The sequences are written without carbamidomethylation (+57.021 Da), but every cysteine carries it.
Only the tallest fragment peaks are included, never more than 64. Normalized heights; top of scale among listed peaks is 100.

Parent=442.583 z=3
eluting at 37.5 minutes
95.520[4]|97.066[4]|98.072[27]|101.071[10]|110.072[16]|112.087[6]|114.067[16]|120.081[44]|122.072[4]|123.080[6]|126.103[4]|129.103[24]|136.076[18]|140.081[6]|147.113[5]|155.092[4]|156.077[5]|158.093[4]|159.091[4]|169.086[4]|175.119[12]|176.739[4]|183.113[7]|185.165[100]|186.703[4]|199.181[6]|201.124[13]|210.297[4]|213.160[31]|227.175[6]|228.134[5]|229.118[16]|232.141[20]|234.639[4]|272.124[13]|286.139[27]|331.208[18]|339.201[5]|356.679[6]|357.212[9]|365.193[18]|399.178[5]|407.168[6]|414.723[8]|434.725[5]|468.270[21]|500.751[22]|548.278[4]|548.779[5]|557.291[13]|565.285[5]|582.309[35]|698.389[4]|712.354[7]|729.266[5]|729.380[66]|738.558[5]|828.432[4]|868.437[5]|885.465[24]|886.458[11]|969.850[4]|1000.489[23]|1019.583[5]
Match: VILDGVFNHVGR
Posterior probability: 99%
PTMs: none | Molecular formula: C60H96N18O16 | Calculated monoisotopic mass: 1324.7252 Da | Explained intensity: 73% | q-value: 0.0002 | Neutral mass: 1324.727 Da | Order not fixed by the main ion series: V1-I2
Annotation: a2 at 185.17, y6 at 729.38, Imm-F at 120.08, y5 at 582.31, b2 at 213.16, int LDG at 286.14, y8 at 885.47, y9 at 1000.49, y9^2 at 500.75, y4 at 468.27, y2 at 232.14, y3 at 331.21, y6^2 at 365.19, int LD at 229.12, Imm-H at 110.07, int LD-CO at 201.12, y10^2 at 557.29, int DGV at 272.12, y1 at 175.12, y7^2 at 414.72, y6-NH3 at 712.35, y6-NH3^2 at 356.68, int IL-CO at 199.18, int IL at 227.18, Imm-R-NH3 at 112.09, y8-NH3^2 at 434.73, y5-NH3 at 565.29, y8-NH3 at 868.44, int FNH at 399.18, y10-NH3^2 at 548.78, y10-H2O^2 at 548.28, y7 at 828.43, y4^2 at 234.64, y1-NH3 at 158.09

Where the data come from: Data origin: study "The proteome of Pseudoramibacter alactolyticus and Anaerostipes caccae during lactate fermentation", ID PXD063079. The study covers Anaerostipes caccae and Pseudoramibacter alactolyticus. Cleavage enzyme: trypsin. Instrument: Q Exactive, HCD.